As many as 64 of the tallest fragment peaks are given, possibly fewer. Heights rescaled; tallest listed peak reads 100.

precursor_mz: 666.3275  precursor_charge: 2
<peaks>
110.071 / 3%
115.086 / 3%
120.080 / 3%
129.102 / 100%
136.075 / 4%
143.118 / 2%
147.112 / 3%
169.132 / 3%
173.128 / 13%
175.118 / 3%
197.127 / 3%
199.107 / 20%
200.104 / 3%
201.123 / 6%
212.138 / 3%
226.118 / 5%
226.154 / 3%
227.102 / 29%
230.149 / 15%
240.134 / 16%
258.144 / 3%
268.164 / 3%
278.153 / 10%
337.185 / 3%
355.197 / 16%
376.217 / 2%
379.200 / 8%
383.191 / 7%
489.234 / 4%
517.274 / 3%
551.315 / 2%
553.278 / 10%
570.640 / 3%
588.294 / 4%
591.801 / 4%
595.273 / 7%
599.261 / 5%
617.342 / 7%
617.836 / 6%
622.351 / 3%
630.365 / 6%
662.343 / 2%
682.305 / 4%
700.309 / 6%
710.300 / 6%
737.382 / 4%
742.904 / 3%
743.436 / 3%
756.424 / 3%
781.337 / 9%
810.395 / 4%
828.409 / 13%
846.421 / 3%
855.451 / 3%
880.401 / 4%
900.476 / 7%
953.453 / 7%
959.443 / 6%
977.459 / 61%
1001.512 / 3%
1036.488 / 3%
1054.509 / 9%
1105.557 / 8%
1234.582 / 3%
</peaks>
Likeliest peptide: PEKPVADSETKM
Estimated confidence: 0.99
PTMs: none | Molecular formula: C56H94N14O21S | Calculated mass: 1330.6439 Da | Precursor mass error: -2.6 ppm | Explained intensity: 56% | Bond coverage: 10 of 11 | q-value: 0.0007 | From protein: Excitatory amino acid transporter 1 (Slc1a3, P56564) | Residues: 532-543 | Specificity: one end was not made by the enzyme | Stretches of unproven order: S8-E9
Annotation:
<peaks>
110.071 / 3% = unknown
115.086 / 3% = unknown
120.080 / 3% = unknown
129.102 / 100% = unknown
136.075 / 4% = unknown
143.118 / 2% = unknown
147.112 / 3% = unknown
169.132 / 3% = internal PV-CO
173.128 / 13% = unknown
175.118 / 3% = unknown
197.127 / 3% = internal PV
199.107 / 20% = a2
200.104 / 3% = unknown
201.123 / 6% = unknown
212.138 / 3% = internal TK-H2O
226.118 / 5% = unknown
226.154 / 3% = internal KP
227.102 / 29% = b2
230.149 / 15% = internal TK
240.134 / 16% = internal EK-H2O
258.144 / 3% = internal EK
268.164 / 3% = internal PVA
278.153 / 10% = y2
337.185 / 3% = b3-H2O
355.197 / 16% = b3
376.217 / 2% = unknown
379.200 / 8% = y3
383.191 / 7% = internal PVAD
489.234 / 4% = y9²⁺
517.274 / 3% = unknown
551.315 / 2% = b5
553.278 / 10% = y10²⁺
570.640 / 3% = unknown
588.294 / 4% = unknown
591.801 / 4% = b11²⁺
595.273 / 7% = y5
599.261 / 5% = internal PVADSE
617.342 / 7% = unknown
617.836 / 6% = unknown
622.351 / 3% = b6
630.365 / 6% = unknown
662.343 / 2% = unknown
682.305 / 4% = unknown
700.309 / 6% = unknown
710.300 / 6% = y6
737.382 / 4% = b7
742.904 / 3% = unknown
743.436 / 3% = unknown
756.424 / 3% = unknown
781.337 / 9% = y7
810.395 / 4% = unknown
828.409 / 13% = unknown
846.421 / 3% = unknown
855.451 / 3% = unknown
880.401 / 4% = y8
900.476 / 7% = unknown
953.453 / 7% = b9
959.443 / 6% = y9-H2O
977.459 / 61% = y9
1001.512 / 3% = unknown
1036.488 / 3% = b10-H2O
1054.509 / 9% = b10
1105.557 / 8% = y10
1234.582 / 3% = y11
</peaks>

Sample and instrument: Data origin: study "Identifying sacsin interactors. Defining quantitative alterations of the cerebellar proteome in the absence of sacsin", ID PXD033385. The study's record names Homo sapiens and Mus musculus. Protease for the digest: trypsin. Tandem mass spectra were obtained by HCD.